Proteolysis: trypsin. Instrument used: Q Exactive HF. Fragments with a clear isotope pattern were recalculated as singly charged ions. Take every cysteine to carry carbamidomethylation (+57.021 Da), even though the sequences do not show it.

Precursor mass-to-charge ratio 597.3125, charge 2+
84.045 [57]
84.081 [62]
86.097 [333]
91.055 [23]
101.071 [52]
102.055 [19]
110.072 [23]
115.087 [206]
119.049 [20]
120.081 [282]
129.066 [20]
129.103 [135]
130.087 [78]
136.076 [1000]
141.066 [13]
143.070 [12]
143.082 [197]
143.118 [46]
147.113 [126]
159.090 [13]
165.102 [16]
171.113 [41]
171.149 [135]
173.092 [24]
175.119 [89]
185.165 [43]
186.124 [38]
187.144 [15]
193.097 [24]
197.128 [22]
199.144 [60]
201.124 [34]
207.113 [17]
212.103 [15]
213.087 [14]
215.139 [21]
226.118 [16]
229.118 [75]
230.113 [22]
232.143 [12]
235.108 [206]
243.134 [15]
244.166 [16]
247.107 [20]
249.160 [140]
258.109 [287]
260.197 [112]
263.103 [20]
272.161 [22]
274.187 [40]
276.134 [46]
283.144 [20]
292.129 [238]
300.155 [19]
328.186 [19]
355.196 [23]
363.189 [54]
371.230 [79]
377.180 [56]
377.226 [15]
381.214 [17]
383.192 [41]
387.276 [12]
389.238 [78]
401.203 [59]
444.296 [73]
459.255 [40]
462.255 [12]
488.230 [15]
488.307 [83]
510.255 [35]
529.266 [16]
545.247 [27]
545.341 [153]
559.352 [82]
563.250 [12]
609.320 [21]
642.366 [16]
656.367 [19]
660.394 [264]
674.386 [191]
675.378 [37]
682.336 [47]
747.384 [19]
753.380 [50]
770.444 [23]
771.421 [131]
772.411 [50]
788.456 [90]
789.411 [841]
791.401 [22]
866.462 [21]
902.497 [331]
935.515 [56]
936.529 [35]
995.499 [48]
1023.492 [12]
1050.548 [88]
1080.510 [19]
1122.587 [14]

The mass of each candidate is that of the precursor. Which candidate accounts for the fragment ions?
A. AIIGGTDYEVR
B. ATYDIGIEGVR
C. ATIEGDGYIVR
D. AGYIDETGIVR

AGYIDETGIVR, listed as D. Number of matched b and y ions: 4 for A, 4 for B, 5 for C and 11 for D.

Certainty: very strong
What each peak is:
* 175.119 = y1 +R
* 274.187 = y2 +V
* 387.276 = y3 +I
* 444.296 = y4 +G
* 545.341 = y5 +T
* 674.386 = y6 +E
* 789.411 = y7 +D
* 902.497 = y8 +I
* 1122.587 = y10 +GY
* 129.066 = b2 +AG
* 292.129 = b3 +Y
* 656.367 = y6-H2O
* 101.071 = a2
* 143.118 = internal-GI-CO
* 171.113 = internal-GI
* 201.124 = internal-ID-CO
* 229.118 = internal-ID
* 272.161 = internal-TGI
* 371.230 = internal-TGIV
* 401.203 = internal-ETGI
* 84.045 = imm(E-H2O)
* 86.097 = imm(L/I)
* 102.055 = imm(E)
* 136.076 = imm(Y)